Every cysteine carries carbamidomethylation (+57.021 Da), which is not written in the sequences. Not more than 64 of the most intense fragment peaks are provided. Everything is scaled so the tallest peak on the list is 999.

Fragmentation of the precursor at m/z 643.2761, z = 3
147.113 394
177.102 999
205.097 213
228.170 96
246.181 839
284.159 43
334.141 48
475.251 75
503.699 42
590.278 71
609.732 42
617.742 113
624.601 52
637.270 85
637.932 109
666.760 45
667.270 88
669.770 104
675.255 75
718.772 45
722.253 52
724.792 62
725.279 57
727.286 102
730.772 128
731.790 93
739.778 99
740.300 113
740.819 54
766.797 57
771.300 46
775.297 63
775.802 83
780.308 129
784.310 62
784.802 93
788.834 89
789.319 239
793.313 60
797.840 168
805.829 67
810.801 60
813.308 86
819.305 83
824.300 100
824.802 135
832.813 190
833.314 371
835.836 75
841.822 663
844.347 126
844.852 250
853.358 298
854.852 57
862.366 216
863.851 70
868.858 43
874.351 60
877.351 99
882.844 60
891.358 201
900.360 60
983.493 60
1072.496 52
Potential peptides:
- GFEDNNKGYFKDNDVK plus a calcium ion in place of two protons (+37.947 Da), site not determined - 0.40
Neutral mass: 1926.806 Da
Ion assignments: 177.102 (a2) | 246.181 (y2) | 841.822 (b14++) | 147.113 (y1) | 833.314 (b14-NH3++) | 853.358 (y14-H2O++) | 862.366 (y14++) | 205.097 (b2) | 891.358 (b15++) | 832.813 (b14-H2O++) | 797.840 (y13++) | 669.770 (b11++) | 727.286 (b12++) | 228.170 (y2-H2O) | 788.834 (y13-H2O++) | 637.270 (precursor-H2O+++) | 775.802 (b13-NH3++) | 475.251 (y4) | 590.278 (y5) | 775.297 (b13-H2O++) | 784.310 (b13++) | 882.844 (b15-NH3++) | 334.141 (b3) | 718.772 (b12-NH3++)

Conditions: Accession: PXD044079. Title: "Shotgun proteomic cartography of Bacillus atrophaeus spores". The biological source of the sample is Bacillus atrophaeus ATCC 9372. Sample conditions: strain: ATCC 9372; material: spores; extract: SDS-PAGE single band, trypsin digest. Enzyme: trypsin. The peptides were measured on Q Exactive HF.